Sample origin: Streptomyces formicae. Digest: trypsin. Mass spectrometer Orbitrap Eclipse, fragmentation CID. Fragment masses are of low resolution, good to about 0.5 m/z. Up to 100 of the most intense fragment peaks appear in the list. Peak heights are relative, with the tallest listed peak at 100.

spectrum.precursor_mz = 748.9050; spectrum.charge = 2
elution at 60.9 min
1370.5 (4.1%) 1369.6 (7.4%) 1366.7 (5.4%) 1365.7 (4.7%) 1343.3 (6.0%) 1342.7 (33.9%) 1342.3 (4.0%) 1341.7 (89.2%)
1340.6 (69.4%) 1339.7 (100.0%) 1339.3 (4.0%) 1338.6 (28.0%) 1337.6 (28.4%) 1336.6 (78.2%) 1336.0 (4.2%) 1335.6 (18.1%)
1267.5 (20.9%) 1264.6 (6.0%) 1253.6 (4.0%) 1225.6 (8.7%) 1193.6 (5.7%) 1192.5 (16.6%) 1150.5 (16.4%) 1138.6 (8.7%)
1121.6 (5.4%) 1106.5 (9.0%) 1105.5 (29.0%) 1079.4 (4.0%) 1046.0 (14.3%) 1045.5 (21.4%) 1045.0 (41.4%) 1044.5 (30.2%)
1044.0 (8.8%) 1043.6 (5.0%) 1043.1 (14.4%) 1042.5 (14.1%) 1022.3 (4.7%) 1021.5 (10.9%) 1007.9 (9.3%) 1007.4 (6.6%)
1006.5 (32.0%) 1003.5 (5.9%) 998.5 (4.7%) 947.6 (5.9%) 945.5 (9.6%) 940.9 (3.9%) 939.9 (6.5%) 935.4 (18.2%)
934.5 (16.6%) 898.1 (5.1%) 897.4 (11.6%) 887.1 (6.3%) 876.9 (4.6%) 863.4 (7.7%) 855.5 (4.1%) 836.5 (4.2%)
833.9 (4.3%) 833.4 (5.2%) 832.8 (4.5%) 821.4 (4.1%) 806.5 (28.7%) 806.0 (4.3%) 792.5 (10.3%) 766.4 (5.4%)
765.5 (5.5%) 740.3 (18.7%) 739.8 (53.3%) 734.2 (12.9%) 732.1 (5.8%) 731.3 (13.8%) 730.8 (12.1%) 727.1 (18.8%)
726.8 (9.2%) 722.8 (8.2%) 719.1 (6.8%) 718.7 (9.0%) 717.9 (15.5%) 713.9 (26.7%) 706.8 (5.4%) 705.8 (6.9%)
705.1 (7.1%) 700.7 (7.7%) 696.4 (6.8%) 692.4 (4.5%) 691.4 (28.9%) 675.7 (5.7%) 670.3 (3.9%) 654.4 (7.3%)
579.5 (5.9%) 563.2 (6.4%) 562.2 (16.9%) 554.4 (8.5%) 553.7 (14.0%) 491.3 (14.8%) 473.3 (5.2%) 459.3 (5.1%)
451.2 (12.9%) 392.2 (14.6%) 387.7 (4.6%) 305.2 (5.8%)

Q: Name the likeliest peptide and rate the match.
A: [+304.2071]-SVAETAASFGPR
ID confidence: very strong, 99%

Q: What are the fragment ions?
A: precursor-H2O(2+) = 739.8; y10 = 1006.5; y11 = 1105.5; b4 = 691.4; y8 = 806.5; y9 = 935.4; b3 = 562.2; b7 = 934.5; b9-H2O = 1150.5; b2 = 491.3; b1 = 392.2; b8 = 1021.5; b5 = 792.5; y11+i = 1106.5; b10 = 1225.6; b6 = 863.4; y10+i = 1007.4; b8-H2O = 1003.5; b2-H2O = 473.3; b4+i = 692.4

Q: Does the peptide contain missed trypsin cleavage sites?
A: No, none.